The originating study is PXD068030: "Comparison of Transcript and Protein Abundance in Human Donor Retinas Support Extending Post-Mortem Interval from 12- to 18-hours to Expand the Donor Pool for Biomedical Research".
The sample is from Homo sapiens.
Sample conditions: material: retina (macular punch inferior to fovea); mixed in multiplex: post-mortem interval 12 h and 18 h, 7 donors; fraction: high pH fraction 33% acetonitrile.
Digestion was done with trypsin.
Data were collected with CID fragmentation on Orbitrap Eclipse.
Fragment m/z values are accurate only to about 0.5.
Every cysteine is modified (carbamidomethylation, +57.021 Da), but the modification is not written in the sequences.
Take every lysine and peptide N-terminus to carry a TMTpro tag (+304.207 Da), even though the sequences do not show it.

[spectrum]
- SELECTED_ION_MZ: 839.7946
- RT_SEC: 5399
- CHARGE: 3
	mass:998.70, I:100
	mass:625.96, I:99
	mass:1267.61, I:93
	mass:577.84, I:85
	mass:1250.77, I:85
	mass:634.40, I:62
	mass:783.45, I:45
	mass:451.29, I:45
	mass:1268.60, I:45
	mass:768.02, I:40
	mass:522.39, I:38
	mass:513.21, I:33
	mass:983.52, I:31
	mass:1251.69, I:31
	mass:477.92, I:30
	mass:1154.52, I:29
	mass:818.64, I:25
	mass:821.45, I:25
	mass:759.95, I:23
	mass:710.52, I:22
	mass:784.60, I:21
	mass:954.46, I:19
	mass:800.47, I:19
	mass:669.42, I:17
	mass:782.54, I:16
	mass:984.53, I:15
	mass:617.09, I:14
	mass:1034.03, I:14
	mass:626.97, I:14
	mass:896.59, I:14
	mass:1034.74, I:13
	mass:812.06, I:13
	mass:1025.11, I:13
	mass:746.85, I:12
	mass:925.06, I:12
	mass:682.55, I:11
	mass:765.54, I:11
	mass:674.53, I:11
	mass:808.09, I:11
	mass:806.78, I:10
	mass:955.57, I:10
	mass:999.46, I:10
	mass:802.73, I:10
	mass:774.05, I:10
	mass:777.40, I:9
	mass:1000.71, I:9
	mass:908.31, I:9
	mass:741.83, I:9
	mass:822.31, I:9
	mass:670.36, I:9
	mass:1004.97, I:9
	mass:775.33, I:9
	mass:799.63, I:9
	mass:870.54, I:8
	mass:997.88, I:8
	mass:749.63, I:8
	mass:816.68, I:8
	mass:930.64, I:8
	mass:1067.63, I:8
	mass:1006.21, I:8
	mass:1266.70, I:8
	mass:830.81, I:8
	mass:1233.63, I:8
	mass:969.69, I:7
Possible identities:
  SMM(+15.99)GGGLAEIPGLSINFAK - 0.60
  SM(+15.99)MGGGLAEIPGLSINFAK - 0.40
The site of the modification is ambiguous.
Protein: Peroxisomal multifunctional enzyme type 2 (HSD17B4, P51659) | Location: 385-403 | Species: Homo sapiens | Observed mass: 2516.362 Da
Assigned peaks, taking the likeliest candidate:
y1 451.29
y2 522.39
b9^2 577.84
y9^2 625.96
b10^2 634.40
y3 669.42
y10^2 682.55
y11^2 746.85
b13^2 768.02
y12^2 782.54
y4 783.45
y4 isotope 784.60
y13-NH3^2 830.81
y5 896.59
b7 954.46
b7 isotope 955.57
y6 983.52
y6 isotope 984.53
b17^2 998.70
b18-H2O^2 1025.11
b18^2 1034.03
b9 1154.52
y9-NH3 1233.63
y9 1250.77
y9 isotope 1251.69
b10 1267.61
b10 isotope 1268.60